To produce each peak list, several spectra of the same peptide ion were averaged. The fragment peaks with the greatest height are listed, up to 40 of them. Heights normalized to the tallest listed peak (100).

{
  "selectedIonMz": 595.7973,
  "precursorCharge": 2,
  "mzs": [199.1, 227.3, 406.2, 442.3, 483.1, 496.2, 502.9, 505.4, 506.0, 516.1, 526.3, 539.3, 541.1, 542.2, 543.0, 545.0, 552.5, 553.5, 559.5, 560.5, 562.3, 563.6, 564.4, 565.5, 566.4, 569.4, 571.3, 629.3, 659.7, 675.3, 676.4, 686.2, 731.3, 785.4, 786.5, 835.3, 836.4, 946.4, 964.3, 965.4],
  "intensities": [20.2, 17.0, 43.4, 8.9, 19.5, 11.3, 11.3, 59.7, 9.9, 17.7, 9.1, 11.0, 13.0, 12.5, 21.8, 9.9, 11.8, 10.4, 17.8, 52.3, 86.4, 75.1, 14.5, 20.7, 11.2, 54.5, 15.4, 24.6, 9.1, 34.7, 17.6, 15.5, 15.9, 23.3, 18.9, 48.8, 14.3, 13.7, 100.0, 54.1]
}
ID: LLEC[Carbamidomethyl]LGVSHY, probability 0.99
Chemical formula: C53H83N13O16S
Monoisotopic mass: 1189.5801 Da
Species: Schizosaccharomyces pombe
Residues whose order the peaks leave open: S8-Y10
Fragment assignments:
ion	m/z
a2	199.1
b2	227.3
y3	406.2
y4 or b9 2+	505.4
b4	516.1
y9 2+	539.3
y5	562.3
b5	629.3
y6	675.3
y6 iso1	676.4
b6	686.2
b7	785.4
y7	835.3
y7 iso1	836.4
y8-H2O	946.4
y8	964.3
y8 iso1	965.4

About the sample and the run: This one is from Schizosaccharomyces pombe. Fragmentation was done with CID. Low-resolution MS/MS; allow 0.5 m/z on fragment masses.